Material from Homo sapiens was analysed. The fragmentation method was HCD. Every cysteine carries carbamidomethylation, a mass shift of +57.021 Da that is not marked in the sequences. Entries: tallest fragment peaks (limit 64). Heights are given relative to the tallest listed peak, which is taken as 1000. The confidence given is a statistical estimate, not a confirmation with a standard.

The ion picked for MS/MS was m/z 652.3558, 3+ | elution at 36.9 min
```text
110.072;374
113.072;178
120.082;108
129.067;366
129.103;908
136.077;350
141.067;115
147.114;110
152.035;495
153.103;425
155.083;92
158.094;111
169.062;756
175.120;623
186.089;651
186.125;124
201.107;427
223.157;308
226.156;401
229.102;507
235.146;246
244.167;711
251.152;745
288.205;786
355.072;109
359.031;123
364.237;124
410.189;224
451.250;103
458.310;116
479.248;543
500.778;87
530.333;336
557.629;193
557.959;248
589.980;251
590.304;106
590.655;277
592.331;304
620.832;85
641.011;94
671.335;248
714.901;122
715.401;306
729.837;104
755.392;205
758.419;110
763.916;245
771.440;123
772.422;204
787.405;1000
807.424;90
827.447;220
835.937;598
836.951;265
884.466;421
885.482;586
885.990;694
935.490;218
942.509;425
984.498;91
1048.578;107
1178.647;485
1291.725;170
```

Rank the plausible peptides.
GQPMIHIYLDKETGKPK
Posterior probability: 99%

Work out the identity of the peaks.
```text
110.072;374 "imm. H"
113.072;178 "?"
120.082;108 "?"
129.067;366 "?"
129.103;908 "y_1-H2O"
136.077;350 "imm. Y"
141.067;115 "?"
147.114;110 "y_1"
152.035;495 "?"
153.103;425 "?"
155.083;92 "?"
158.094;111 "a_2"
169.062;756 "b_2-NH3"
175.120;623 "?"
186.089;651 "b_2"
186.125;124 "?"
201.107;427 "?"
223.157;308 "?"
226.156;401 "y_2-H2O"
229.102;507 "?"
235.146;246 "?"
244.167;711 "y_2"
251.152;745 "?"
288.205;786 "?"
355.072;109 "?"
359.031;123 "?"
364.237;124 "int IHI"
410.189;224 "?"
451.250;103 "?"
458.310;116 "?"
479.248;543 "int PMIH"
500.778;87 "?"
530.333;336 "y_5"
557.629;193 "?"
557.959;248 "?"
589.980;251 "?"
590.304;106 "?"
590.655;277 "?"
592.331;304 "int PMIHI"
620.832;85 "?"
641.011;94 "?"
671.335;248 "?"
714.901;122 "y_12^2+"
715.401;306 "?"
729.837;104 "?"
755.392;205 "int PMIHIY"
758.419;110 "?"
763.916;245 "?"
771.440;123 "y_13^2+"
772.422;204 "?"
787.405;1000 "?"
807.424;90 "?"
827.447;220 "?"
835.937;598 "?"
836.951;265 "y_14^2+"
884.466;421 "?"
885.482;586 "y_15^2+"
885.990;694 "y_15^2+ 13C"
935.490;218 "?"
942.509;425 "?"
984.498;91 "?"
1048.578;107 "?"
1178.647;485 "y_10"
1291.725;170 "y_11"
```

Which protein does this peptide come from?
RNA-binding protein EWS (EWSR1, Q01844), residues 394 to 410.

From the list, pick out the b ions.
b2.